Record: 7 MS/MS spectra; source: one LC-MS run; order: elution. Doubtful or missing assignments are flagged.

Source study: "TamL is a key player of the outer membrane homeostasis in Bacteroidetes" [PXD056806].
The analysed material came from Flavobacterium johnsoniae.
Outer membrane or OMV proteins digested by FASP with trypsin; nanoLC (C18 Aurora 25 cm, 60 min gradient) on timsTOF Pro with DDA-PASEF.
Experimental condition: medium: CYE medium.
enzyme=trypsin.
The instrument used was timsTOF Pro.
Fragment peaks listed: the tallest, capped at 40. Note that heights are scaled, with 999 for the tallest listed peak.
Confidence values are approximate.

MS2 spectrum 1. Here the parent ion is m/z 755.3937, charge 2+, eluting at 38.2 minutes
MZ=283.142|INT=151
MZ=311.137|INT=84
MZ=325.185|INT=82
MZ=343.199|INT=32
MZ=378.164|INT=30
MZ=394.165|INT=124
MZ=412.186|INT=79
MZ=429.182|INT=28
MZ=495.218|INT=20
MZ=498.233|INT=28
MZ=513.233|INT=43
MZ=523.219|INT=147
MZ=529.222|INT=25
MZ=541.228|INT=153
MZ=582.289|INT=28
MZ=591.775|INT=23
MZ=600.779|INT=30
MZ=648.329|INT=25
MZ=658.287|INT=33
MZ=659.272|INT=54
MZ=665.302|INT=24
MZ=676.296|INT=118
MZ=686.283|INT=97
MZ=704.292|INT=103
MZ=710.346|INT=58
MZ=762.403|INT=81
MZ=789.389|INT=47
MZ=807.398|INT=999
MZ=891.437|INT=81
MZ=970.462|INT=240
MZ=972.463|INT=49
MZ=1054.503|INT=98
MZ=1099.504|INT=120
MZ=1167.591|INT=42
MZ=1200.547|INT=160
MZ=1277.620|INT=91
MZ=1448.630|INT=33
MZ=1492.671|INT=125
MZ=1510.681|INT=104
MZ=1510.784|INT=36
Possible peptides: {"ITQIYEGTSEIQK": "90%"}
Calculated mass: 1508.7722 Da; Neutral mass: 1508.773 Da; Order not fixed by the main ion series: I1-T2, G7-K13
Peak labels: b_3-H2O at 325.19 | b_3 at 343.20 | y_11++ at 648.33 | y_7 at 762.40 | y_8 at 891.44 | y_9 at 1054.50 | y_10 at 1167.59 | y_11-H2O at 1277.62
Another precursor seems to contribute: YFTEYPAGSGQYK (2+), giving b_2 at 311.14 | b_3 at 412.19 | b_4 at 541.23 | y_5 at 582.29 | b_5 at 704.29 | y_7 at 710.35 | y_8 at 807.40 | y_9 at 970.46 | y_10 at 1099.50

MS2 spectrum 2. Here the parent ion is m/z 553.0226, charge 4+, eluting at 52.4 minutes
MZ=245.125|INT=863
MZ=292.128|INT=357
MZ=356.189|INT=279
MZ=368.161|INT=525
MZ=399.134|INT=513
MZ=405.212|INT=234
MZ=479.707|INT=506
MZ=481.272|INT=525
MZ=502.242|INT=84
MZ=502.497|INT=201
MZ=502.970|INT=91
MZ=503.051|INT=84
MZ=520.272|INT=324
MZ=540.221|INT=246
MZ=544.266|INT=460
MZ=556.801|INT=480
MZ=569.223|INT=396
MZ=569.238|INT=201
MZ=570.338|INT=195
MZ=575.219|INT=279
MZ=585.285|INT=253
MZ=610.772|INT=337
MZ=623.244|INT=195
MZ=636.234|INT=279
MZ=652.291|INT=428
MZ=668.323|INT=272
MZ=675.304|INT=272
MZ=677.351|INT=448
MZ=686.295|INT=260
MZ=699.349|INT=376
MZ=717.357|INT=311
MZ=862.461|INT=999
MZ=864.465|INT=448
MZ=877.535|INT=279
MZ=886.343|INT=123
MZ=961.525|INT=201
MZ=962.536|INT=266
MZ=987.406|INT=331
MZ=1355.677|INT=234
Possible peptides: {"THENSANYSPFVPVDEKFK": "60%"}
Neutral mass: 2208.061 Da
Peak labels: b_3 at 368.16 | EKF internal at 405.21 | y_8++ at 481.27 | b_5 at 569.24 | b_6-NH3 at 623.24 | y_7 at 862.46 | y_8 at 961.53

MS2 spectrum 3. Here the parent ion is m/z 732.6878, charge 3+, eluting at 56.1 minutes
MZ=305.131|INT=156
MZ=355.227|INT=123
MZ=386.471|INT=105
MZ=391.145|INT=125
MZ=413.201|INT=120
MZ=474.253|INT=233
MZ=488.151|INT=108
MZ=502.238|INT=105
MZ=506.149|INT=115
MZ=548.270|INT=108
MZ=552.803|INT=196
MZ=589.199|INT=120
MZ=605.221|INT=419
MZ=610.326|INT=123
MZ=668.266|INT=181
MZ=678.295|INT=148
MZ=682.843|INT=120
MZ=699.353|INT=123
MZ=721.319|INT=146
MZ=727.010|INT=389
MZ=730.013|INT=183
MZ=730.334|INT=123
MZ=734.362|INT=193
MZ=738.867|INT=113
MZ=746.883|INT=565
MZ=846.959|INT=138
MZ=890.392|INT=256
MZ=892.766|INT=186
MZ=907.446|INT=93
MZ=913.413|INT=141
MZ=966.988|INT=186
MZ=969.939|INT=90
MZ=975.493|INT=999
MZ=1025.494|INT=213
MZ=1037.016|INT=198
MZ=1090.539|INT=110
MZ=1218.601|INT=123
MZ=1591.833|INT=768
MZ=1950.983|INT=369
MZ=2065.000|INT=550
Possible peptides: {"MDGSDVVQFDGVARPYSPQK": "90%"}
Calculated mass: 2195.0317 Da; Neutral mass: 2195.042 Da; Order not fixed by the main ion series: G3-D5, F9-K20
Peak labels: b_5-H2O at 488.15 | b_5 at 506.15 | b_6 at 605.22 | y_12++ at 682.84 | precursor-NH3+++ at 727.01 | b_14-H2O++ at 730.33 | y_13++ at 746.88 | y_18-NH3++ at 966.99 | y_18++ at 975.49 | y_14 at 1591.83 | y_19 at 2065.00

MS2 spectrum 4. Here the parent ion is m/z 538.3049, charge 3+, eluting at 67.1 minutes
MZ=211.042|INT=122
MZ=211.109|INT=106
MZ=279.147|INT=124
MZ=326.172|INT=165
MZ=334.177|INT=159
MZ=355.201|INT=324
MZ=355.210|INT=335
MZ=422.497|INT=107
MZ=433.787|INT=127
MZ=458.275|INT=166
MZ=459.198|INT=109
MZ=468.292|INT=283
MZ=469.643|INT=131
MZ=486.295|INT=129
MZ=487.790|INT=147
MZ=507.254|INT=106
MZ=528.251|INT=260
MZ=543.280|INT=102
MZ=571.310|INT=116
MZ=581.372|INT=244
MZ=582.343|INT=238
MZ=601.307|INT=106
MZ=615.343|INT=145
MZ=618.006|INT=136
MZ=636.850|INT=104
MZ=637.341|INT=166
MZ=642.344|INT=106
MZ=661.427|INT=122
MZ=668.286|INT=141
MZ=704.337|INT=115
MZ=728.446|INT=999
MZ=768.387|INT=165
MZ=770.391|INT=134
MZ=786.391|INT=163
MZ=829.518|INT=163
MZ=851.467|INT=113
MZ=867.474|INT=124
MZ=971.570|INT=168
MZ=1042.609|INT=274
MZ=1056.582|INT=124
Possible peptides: {"VQLTEAGSVFLIHAK": "99%"}
Calculated mass: 1611.8984 Da; Neutral mass: 1611.893 Da; Order not fixed by the main ion series: V1-L3, T4-E5, G7-S8, H13-K15
Peak labels: b_2-NH3 at 211.11 | SVF internal at 334.18 | y_3 at 355.21 | y_4 at 468.29 | y_9++ at 486.30 | b_5 at 571.31 | y_5 at 581.37 | y_12++ at 636.85 | b_6 at 642.34 | y_6 at 728.45 | b_8-H2O at 768.39 | b_8 at 786.39 | b_9-H2O at 867.47 | y_9 at 971.57 | y_10 at 1042.61

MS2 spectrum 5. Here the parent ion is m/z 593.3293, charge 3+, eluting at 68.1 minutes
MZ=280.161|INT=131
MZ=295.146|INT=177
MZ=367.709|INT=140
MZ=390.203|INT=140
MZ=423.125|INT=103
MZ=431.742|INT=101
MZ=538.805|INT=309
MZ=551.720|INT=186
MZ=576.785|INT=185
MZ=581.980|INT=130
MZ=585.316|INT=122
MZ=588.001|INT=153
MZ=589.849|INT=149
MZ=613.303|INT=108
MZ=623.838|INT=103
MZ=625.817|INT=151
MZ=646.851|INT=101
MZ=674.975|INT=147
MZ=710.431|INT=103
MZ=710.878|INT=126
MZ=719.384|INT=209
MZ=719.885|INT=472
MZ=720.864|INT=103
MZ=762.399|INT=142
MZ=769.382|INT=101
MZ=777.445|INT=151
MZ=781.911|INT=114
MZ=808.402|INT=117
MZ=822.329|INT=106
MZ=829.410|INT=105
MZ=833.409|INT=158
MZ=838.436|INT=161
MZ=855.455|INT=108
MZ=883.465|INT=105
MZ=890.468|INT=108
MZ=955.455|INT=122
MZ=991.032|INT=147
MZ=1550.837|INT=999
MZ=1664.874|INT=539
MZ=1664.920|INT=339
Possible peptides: {"INLFNTHIDTLAIHR": "90%"}
Calculated mass: 1776.9635 Da; Neutral mass: 1776.966 Da; Order not fixed by the main ion series: F4-D9, T10-R15
Peak labels: y_2-NH3 at 295.15 | b_10-NH3++ at 576.79 | y_6 at 710.43 | y_12-NH3++ at 710.88 | y_12++ at 719.38 | y_13 at 1550.84 | y_14 at 1664.87

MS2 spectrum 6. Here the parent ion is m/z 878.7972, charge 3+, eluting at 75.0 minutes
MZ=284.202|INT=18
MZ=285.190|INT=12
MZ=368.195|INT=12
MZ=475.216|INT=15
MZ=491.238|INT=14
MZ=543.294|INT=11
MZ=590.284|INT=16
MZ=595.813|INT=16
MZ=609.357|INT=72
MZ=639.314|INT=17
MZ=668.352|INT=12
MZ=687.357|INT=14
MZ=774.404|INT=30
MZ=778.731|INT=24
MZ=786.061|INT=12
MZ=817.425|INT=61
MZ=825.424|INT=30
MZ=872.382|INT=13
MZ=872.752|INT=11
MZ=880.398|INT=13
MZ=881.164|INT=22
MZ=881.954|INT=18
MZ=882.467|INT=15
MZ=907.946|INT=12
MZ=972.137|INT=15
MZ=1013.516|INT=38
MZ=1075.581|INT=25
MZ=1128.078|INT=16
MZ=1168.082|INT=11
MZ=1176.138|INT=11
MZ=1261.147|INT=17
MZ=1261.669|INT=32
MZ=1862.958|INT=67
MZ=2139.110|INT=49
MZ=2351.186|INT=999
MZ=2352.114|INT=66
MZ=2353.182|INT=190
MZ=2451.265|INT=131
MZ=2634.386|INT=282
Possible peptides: {"LAVPDLYTLTNSRDPLTSSNTLSR": "90%"}
Calculated mass: 2633.3661 Da; Neutral mass: 2633.370 Da; Order not fixed by the main ion series: P4-D5, T8-T10, N11-R13, P15-R24
Peak labels: b_3 at 284.20 | PDLYT internal at 590.28 | y_11++ at 595.81 | b_6 at 609.36 | y_14++ at 774.40 | y_22+++ at 817.43 | y_18++ at 1013.52 | y_10 at 1075.58 | y_23++ at 1261.15 | y_17 at 1862.96 | y_19 at 2139.11 | y_21 at 2351.19 | precursor at 2634.39

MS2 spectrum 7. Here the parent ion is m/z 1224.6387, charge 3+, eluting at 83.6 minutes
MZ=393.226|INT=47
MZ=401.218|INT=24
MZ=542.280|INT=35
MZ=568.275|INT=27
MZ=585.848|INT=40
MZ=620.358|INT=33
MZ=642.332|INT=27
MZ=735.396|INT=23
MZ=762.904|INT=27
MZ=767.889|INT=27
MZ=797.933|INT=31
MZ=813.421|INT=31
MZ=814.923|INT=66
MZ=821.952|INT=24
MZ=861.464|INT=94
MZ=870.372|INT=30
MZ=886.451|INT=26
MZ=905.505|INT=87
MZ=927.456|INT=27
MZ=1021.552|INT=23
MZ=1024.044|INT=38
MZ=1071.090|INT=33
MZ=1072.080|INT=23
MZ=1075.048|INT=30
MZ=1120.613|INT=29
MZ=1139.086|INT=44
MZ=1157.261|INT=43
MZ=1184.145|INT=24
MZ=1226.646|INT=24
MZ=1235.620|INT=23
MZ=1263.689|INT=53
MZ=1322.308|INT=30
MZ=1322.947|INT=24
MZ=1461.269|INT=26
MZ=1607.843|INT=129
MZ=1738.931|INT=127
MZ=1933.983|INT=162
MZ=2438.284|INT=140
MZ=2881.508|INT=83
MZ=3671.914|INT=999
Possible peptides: {"AIEDRAPSSTAALLQTIPGFVVEASGGEIGNNLFAR": "90%"}
Calculated mass: 3670.8955 Da; Neutral mass: 3670.894 Da; Order not fixed by the main ion series: A1-S9, T10-L13, L14-Q15, P18-E23, S25-I29, G30-N31, N32-L33, F34-R36
Peak labels: y_3 at 393.23 | PGFV internal at 401.22 | b_5-NH3 at 568.28 | y_5 at 620.36 | b_13++ at 642.33 | b_15++ at 762.90 | b_16++ at 813.42 | b_17-NH3++ at 861.46 | b_9 at 927.46 | y_20++ at 1024.04 | b_23++ at 1184.15 | b_30-NH3++ at 1461.27 | b_16-H2O at 1607.84 | b_17 at 1738.93 | y_19 at 1933.98 | b_24 at 2438.28 | b_29 at 2881.51 | precursor at 3671.91